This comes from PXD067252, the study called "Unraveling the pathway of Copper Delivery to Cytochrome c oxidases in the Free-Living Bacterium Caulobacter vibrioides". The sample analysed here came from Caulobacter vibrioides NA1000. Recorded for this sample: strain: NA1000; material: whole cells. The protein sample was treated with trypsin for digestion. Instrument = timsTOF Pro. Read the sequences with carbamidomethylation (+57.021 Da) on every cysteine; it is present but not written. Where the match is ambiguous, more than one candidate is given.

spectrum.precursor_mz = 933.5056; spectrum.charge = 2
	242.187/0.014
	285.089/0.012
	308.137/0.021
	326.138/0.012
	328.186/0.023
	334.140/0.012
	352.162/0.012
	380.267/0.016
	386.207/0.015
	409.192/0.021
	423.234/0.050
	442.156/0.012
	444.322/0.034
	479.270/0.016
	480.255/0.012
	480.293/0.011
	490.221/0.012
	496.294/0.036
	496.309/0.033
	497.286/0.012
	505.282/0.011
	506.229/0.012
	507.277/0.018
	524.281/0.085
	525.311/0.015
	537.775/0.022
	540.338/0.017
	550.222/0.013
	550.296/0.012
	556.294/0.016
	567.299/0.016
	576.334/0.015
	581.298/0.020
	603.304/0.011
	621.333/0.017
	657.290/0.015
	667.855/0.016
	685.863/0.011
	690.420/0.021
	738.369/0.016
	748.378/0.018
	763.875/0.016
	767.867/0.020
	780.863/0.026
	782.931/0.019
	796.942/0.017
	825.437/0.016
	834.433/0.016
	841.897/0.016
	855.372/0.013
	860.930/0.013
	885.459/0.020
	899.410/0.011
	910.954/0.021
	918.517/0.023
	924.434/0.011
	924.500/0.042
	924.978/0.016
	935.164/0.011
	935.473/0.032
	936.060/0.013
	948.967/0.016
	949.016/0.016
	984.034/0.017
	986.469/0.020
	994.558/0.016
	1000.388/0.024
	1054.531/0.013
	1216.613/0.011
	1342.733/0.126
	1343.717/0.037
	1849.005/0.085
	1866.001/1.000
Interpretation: VVSHTPPELEAFDALIK (probable, 90%)
Calculated mass: 1864.9935 Da
Precursor mass error: +1.7 ppm
Intensity explained: 55%
Bond coverage: 5 of 16
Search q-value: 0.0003
Source protein: Exodeoxyribonuclease III (CCNA_03821, A0A0H3CG43)
Residues: 169-185
Measured neutral mass: 1864.997 Da
Order not fixed by the main ion series: S3-H4, P7-D13, A14-K17
Ion assignments: y4 = 444.322; y12 = 1342.733; y15^2 = 834.433; b4 = 423.234; b5 = 524.281; b6 = 621.333; y2-H2O = 242.187; y15-H2O^2 = 825.437; precursor-H2O^2 = 924.500; precursor = 1866.001